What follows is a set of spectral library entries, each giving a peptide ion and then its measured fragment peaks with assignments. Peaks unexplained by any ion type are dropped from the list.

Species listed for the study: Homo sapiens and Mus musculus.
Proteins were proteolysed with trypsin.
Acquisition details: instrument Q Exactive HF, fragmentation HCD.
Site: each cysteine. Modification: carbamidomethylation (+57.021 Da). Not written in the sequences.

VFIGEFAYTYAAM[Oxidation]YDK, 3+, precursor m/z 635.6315
[
> 120.081		78 [imm. F]
> 129.103		12 [y1-H2O]
> 130.087		5 [y1-NH3]
> 136.076		100 [imm. Y]
> 147.113		14 [y1]
> 171.113		5 [int(IG)]
> 207.114		3 [int(AY-CO)]
> 219.150		38 [a2]
> 233.165		14 [int(FI-CO)]
> 235.107		4 [int(AY)]
> 237.123		15 [int(YT-CO)]
> 247.145		27 [b2]
> 261.161		7 [int(FI)]
> 262.138		4 [y2]
> 265.119		4 [int(YT)]
> 300.156		7 [int(IGE)]
> 334.140		15 [int(GEF)]
> 360.228		3 [b3]
> 405.176		7 [int(GEFA)]
> 407.187		4 [y3-H2O]
> 425.203		13 [y3]
> 572.239		5 [y4]
> 643.275		19 [y5]
> 650.317		22 [y6-CH4SO]
> 714.311		26 [y6]
> 764.395		8 [b7]
> 813.381		14 [y7-CH4SO]
> 877.369		14 [y7]
> 978.425		5 [y8]
]
Confidence: 99%

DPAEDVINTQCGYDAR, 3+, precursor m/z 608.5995
[
> 133.043		11 [imm. C(cam)]
> 136.076		18 [imm. Y]
> 158.093		4 [y1-NH3]
> 169.097		4 [int(PA)]
> 175.119		23 [y1]
> 185.092		24 [a2]
> 198.087		16 [int(NT-H2O)]
> 213.087		27 [b2]
> 216.098		13 [int(NT)]
> 228.133		4 [int(IN)]
> 230.114		9 [int(TQ)]
> 245.076		4 [int(ED)]
> 246.156		100 [y2]
> 266.113		4 [b3-H2O]
> 284.124		20 [b3]
> 298.140		10 [int(PAE)]
> 316.113		9 [int(AED)]
> 361.182		14 [y3]
> 395.157		4 [b4-H2O]
> 413.167		29 [b4]
> 512.235		10 [int(PAEDV)]
> 524.250		10 [y4]
> 528.194		21 [b5]
> 581.267		61 [y5]
> 599.270		9 [y10++]
> 627.262		68 [b6]
> 724.274		11 [y6-NH3]
> 740.347		25 [b7]
> 741.296		78 [y6]
> 852.326		14 [y7-NH3]
> 869.357		11 [y7]
> 970.414		4 [y8]
]
Confidence: 99%

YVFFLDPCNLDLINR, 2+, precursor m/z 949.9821
[
> 120.081		47 [imm. F]
> 136.076		29 [imm. Y]
> 175.119		6 [y1]
> 235.144		35 [a2]
> 263.139		68 [b2]
> 267.148		33 [int(FF-CO)]
> 289.162		4 [y2]
> 295.144		36 [int(FF)]
> 410.207		22 [b3]
> 515.328		23 [y4]
> 557.797		5 [y9++]
> 630.350		7 [y5]
> 1114.565		100 [y9]
> 1229.604		8 [y10]
> 1342.669		7 [y11]
]
Confidence: 90%